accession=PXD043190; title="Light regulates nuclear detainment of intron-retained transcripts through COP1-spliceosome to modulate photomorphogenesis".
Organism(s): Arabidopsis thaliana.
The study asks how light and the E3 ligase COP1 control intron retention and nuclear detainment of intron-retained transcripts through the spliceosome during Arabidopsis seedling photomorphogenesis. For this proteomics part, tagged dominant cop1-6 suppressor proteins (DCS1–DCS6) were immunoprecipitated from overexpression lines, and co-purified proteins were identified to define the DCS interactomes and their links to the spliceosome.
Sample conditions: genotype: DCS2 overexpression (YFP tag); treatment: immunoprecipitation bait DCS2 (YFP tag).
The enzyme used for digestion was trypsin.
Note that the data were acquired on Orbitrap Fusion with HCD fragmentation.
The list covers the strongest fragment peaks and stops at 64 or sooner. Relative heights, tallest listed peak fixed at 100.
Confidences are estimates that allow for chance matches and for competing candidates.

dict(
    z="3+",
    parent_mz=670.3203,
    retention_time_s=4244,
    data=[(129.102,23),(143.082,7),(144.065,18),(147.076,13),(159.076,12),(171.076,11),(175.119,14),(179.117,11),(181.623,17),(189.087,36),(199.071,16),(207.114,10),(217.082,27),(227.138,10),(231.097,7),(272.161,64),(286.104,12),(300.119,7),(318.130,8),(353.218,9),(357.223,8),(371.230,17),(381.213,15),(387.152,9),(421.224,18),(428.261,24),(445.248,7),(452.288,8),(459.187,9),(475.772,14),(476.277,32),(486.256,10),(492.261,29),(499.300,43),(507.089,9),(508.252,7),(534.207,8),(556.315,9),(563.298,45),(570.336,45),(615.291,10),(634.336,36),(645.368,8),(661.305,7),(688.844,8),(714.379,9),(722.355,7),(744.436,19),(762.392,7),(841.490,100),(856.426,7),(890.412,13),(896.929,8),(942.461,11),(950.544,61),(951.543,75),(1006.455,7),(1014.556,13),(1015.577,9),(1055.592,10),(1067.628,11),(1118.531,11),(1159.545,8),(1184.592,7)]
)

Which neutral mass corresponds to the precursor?
2007.939 Da, where the mass equals 3 times (m/z − 1.00728).

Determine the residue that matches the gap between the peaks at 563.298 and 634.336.
Taking the difference yields 71.038, in agreement with alanine (A), residue mass 71.037.

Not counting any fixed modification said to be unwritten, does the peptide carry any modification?
Yes, it is modified: oxidation on M17.

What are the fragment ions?
175.119 y1 +R, 421.224 y3 +VM(ox), 492.261 y4 +A, 563.298 y5 +A, 634.336 y6 +A, 762.392 y7 +Q, 1006.455 y9 +DE, 688.844 y12^2+ +KEL, 217.082 b2 +DT, 534.207 b5 +STE, 890.412 b8 +VKE, 1118.531 b10 +LD, 357.223 y3-CH4SO, 428.261 y4-CH4SO, 499.300 y5-CH4SO, 570.336 y6-CH4SO, 942.461 y9-CH4SO, 1184.592 y11-CH4SO, 199.071 b2-H2O, 286.104 b3-H2O, 387.152 b4-H2O, 189.087 a2, 300.119 int(STE-H2O), 318.130 int(STE), 353.218 int(KEL-H2O), 371.230 int(KEL), 486.256 int(EVKE)

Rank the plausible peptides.
1) DTSTEVKELDEQAAAVM(ox)R (confidence 99%)

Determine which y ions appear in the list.
y1, y3, y4, y5, y6, y7, y9 and y12.

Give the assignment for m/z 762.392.
The peak at m/z 762.392 is assigned to y7, which represents the last 7 residues (QAAAVMR), charge 1+.

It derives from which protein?
AT4g32260/F10M6_100 (PDE334, Q42139), residues 130 to 147 (shared; other genes: 1).

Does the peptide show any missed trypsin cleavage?
Total missed: 1 (after K7).